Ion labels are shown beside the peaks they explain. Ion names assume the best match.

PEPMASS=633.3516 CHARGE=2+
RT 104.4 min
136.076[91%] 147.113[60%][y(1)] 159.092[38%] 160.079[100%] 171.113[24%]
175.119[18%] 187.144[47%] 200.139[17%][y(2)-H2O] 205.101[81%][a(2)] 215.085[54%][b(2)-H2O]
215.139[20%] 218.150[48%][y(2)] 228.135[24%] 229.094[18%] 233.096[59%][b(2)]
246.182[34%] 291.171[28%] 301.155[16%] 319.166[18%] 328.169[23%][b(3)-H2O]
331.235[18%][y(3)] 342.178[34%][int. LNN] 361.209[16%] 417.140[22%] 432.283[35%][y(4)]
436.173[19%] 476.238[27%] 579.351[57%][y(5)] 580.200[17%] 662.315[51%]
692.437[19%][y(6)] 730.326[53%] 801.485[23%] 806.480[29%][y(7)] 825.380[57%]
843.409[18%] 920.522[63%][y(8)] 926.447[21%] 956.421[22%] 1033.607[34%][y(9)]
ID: MTLNNIFTIAK
Confidence in the match: 99%
Calculated mass: 1264.6849 Da | Mass error: +2.9 ppm | Bond coverage: 9 of 10 | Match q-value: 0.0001 | From protein: AP complex subunit beta (A0A8R1WL72) | Protein positions: 845-855 | Taxon: Bombyx mori | Measured neutral mass: 1264.689 Da | Stretches of unproven order: M1-T2

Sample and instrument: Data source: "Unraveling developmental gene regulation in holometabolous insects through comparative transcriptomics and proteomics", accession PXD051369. This one is from Bombyx mori. Sample conditions: material: whole animal; time: egg, freshly laid (white); stage: egg. Enzyme used for proteolysis: trypsin. Instrument = Orbitrap Exploris 480; fragmentation = HCD.